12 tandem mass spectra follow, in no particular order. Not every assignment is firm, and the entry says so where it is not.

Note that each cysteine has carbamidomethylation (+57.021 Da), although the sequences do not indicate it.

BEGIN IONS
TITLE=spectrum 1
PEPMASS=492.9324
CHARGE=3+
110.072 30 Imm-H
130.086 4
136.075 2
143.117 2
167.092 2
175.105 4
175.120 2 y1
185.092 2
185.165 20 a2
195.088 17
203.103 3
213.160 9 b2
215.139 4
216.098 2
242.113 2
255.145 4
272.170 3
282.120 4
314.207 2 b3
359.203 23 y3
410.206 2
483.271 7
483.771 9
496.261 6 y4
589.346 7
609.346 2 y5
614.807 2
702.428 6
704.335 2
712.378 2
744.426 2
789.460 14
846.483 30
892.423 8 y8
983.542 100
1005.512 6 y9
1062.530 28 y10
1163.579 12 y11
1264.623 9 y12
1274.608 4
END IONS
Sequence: VLTTGIN[Ammonia-loss]GELHPSR 0.70

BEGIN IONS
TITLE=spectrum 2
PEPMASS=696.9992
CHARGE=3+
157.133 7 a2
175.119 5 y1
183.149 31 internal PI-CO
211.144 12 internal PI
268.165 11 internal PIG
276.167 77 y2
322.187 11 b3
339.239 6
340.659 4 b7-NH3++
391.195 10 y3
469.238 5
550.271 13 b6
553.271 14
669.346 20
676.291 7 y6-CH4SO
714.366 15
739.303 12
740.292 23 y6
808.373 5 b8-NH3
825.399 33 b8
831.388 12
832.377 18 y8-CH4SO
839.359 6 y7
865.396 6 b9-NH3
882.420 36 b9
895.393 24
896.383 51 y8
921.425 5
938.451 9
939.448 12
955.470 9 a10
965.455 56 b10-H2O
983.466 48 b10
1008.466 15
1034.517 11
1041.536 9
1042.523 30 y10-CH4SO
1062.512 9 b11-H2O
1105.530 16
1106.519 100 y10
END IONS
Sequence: AIHGGNFQGTPIGVSM[Oxidation]DN[Deamidated]TR 0.98
Mods: oxidation on M16 and deamidation on N18 | Intensity explained: 77%

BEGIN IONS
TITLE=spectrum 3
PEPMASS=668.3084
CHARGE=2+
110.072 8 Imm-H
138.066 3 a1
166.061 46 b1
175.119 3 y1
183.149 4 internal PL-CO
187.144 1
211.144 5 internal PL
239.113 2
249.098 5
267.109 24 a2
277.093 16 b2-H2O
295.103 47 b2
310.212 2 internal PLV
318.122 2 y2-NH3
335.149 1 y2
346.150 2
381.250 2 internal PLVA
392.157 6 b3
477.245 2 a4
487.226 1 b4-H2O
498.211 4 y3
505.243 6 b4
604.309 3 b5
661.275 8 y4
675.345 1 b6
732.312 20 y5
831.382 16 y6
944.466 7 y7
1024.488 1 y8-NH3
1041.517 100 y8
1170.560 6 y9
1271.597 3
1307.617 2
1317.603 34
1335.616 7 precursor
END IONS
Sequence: [Formyl]-HEPLVAYYCR 0.90
Mods: formylation on the N-terminus | Intensity explained: 88%

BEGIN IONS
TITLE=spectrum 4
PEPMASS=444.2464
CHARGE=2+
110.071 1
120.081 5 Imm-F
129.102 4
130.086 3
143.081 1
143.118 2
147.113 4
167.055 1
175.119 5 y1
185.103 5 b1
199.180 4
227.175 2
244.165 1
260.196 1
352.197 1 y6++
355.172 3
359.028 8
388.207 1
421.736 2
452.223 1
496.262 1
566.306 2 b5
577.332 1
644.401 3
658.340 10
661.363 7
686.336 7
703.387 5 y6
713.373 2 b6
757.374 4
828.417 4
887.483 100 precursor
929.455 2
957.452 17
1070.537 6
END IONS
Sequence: [Formyl]-RPANVFR 0.25

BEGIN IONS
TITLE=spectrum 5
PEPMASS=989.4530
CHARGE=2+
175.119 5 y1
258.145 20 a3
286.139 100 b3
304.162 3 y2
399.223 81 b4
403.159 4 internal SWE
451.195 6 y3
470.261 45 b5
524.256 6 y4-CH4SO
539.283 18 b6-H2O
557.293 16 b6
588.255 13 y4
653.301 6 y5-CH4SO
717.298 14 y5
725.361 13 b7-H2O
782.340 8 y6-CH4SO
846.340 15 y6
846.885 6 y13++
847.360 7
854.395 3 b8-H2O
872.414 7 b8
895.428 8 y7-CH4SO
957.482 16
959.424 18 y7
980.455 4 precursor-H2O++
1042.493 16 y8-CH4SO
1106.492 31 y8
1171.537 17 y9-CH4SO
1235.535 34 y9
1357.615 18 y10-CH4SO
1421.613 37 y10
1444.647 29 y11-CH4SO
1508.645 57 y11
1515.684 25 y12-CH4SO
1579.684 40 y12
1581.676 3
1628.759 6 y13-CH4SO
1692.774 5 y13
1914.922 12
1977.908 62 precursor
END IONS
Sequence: [Formyl]-SGLLASWEFLEEHM[Oxidation]ER 0.85
Mods: formylation on the N-terminus and oxidation on M14 | Intensity explained: 95%

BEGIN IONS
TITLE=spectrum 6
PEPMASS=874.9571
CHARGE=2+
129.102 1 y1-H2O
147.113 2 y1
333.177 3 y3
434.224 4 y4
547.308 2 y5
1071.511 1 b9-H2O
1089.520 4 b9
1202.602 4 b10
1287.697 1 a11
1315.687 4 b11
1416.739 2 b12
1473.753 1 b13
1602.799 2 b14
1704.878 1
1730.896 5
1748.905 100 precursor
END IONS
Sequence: [Formyl]-FVREELGTELLTGEK 0.15; else FVREELGT[Formyl]ELLTGEK 0.15
Positional isomers that this scan does not fully resolve.

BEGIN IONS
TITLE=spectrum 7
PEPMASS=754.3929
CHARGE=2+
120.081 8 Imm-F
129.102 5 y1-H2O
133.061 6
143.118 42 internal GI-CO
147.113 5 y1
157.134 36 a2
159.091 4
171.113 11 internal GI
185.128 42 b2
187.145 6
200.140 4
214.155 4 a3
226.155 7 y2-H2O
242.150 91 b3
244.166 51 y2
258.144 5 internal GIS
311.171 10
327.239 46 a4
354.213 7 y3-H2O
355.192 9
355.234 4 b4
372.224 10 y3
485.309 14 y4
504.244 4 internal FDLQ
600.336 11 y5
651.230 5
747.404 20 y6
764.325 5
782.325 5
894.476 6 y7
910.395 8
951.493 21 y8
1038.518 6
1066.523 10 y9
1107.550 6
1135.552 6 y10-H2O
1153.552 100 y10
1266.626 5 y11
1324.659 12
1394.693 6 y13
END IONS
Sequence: LAGISS[Formyl]GFFDLQPK 0.55; else LAGIS[Formyl]SGFFDLQPK 0.35
Positional isomers that this scan does not fully resolve.

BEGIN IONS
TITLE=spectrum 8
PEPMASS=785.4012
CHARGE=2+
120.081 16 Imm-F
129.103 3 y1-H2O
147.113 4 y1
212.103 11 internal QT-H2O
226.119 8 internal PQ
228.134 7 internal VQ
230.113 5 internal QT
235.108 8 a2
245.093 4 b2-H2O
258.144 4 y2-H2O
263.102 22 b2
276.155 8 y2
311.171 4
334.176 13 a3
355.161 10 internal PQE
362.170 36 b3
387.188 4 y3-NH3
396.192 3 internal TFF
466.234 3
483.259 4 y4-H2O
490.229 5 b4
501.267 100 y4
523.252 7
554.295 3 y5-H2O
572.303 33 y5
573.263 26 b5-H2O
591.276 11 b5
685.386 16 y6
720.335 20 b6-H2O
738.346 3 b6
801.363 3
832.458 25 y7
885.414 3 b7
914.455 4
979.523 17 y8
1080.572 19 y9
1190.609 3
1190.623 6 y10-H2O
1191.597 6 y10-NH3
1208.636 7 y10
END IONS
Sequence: [Formyl]-SFVQTFFLAPQEK 0.85
Mods: formylation on the N-terminus | Intensity explained: 95%

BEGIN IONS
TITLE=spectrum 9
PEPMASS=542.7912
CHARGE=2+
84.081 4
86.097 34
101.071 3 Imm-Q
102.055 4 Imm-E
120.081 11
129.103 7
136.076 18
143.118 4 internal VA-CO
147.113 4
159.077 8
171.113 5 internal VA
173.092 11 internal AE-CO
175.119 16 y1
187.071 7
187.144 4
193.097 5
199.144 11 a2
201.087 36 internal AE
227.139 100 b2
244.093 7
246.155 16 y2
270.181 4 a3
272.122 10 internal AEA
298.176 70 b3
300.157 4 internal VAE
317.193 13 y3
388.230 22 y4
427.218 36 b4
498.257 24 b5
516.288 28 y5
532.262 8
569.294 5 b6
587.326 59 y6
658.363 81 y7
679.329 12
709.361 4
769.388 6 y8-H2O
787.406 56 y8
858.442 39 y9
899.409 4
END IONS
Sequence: [Formyl]-VVAEAAQAAAR 0.90
Mods: formylation on the N-terminus | Intensity explained: 83%

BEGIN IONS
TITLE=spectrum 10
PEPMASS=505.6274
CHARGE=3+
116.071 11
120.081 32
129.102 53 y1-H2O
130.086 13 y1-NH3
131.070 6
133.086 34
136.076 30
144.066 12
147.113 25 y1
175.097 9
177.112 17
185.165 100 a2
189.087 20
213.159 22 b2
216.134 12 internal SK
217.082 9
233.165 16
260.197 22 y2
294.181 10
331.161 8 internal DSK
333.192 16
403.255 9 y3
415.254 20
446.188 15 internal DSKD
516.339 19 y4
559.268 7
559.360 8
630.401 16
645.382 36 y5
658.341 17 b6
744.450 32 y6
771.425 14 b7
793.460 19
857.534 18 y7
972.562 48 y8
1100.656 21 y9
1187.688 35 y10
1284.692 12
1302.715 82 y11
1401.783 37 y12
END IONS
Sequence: LVDSKDIVELE[Methyl]LK 0.90
Mods: methylation on E11 | Intensity explained: 68%

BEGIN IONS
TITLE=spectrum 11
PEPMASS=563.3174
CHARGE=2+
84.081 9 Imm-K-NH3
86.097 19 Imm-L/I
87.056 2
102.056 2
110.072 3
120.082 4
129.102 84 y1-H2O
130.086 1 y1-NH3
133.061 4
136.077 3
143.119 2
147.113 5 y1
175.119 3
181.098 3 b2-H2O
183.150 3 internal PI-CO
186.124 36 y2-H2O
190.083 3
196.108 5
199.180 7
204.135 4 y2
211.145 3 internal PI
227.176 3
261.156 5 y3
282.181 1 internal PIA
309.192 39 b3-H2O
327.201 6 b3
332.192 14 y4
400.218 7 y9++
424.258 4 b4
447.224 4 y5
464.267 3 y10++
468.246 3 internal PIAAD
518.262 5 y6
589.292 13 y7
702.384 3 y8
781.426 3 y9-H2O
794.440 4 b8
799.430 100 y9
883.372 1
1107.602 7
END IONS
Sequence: [Formyl]-LGKPIAADAGGK 0.90
Mods: formylation on the N-terminus | Intensity explained: 89%

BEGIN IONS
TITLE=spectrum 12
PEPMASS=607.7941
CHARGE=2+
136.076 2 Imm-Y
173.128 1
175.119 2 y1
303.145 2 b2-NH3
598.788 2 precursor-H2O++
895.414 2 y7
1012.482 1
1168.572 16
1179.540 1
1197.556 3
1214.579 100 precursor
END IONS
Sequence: YREFES[Formyl]ISR 0.20; else YREFESIS[Formyl]R 0.20
Positional isomers that this scan does not fully resolve.

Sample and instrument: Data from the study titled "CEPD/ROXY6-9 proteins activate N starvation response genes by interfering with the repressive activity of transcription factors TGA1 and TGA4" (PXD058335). The sample is from Arabidopsis thaliana. Digestion of the proteins employed trypsin. The instrument in this experiment was Q Exactive HF. Multiply charged fragments may be listed at their singly charged m/z, since the data were charge-deconvoluted.